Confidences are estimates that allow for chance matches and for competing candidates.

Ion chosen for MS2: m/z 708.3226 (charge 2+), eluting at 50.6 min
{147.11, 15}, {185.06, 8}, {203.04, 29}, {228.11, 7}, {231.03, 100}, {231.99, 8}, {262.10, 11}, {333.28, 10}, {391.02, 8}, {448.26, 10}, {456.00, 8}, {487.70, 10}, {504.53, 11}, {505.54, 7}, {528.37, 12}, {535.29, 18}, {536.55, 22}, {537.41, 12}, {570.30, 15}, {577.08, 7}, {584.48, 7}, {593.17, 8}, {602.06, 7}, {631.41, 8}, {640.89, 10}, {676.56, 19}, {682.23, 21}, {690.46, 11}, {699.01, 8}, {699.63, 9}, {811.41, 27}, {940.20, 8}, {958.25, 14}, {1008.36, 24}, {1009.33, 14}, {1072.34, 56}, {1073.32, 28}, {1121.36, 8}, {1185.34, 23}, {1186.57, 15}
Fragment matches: y1 at 147.11, a2 at 203.04, y2-18 at 228.11, b2 at 231.03, y3 at 333.28, y4 at 448.26, y5 at 535.29, a5 at 577.08, y10-18^2+ at 584.48, y10^2+ at 593.17, y6 at 682.23, prec-18^2+ at 699.63, y7 at 811.41, y8 at 958.25, y9 at 1072.34, y9 iso1 at 1073.32, y10 at 1185.34
What it could be:
- TEINM(ox)EFSDSVK - secure, 99%
PTMs: oxidation on M5
Molecular formula: C59H94N14O24S
Calculated monoisotopic mass: 1414.6286 Da
Precursor error: +1.4 ppm
Bonds covered: 9 of 11
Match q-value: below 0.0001
Protein's organism: Filifactor alocis

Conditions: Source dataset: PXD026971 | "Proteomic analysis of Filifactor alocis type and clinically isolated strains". In terms of species, the sample is from Filifactor alocis. The sample: material: cells; medium: fastidious anaerobe agar; time: 3 days; extract: tryptic digest (PreOmics iST). Cleavage enzyme: trypsin. Data were collected with HCD fragmentation on Orbitrap Fusion. Fragments were measured at unit resolution, so match them within 0.5 m/z.